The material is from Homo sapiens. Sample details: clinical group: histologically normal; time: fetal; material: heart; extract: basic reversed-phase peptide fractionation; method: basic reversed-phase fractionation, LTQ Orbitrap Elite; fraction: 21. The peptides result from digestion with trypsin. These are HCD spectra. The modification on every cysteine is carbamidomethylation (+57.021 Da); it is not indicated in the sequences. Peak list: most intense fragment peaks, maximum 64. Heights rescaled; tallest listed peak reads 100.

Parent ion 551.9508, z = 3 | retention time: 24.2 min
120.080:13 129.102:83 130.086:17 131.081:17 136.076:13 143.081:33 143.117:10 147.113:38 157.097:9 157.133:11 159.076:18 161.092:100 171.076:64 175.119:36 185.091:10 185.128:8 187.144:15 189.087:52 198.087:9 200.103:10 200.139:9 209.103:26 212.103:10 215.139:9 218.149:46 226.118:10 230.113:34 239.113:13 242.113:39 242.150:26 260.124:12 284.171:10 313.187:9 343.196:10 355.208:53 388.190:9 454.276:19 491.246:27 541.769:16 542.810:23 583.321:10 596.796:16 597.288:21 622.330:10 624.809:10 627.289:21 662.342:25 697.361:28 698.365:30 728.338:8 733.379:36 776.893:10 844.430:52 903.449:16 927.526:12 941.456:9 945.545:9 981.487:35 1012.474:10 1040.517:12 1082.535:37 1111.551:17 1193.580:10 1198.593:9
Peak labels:
- y1, 147.113
- y2, 218.149
- y3, 355.208
- y4, 454.276
- y5, 583.321
- y6, 697.361
- y7, 844.430
- y8, 981.487
- y8²⁺, 491.246
- y9, 1082.535
- y9²⁺, 541.769
- y11²⁺, 662.342
- y13²⁺, 733.379
- y14²⁺, 776.893
- b2, 189.087
- b3, 260.124
- y1-H2O, 129.102
- y1-NH3, 130.086
- y2-H2O, 200.139
- y10-H2O²⁺, 596.796
- y10-NH3²⁺, 597.288
- b2-H2O, 171.076
- b3-H2O, 242.113
- a2, 161.092
- int. SA-CO, 131.081
- int. AA, 143.081
- int. AL-CO, 157.133
- int. SA, 159.076
- int. AL, 185.128
- int. HA, 209.103
- int. QT-H2O, 212.103
- int. QT, 230.113
- int. TH, 239.113
- int. LQ, 242.150
- int. ALQ, 313.187
- int. LQT, 343.196
- immonium F, 120.080
Candidate: TSAALQTHFNEVHAK
ID confidence: 99%
Order not shown by the fragments: L5-Q6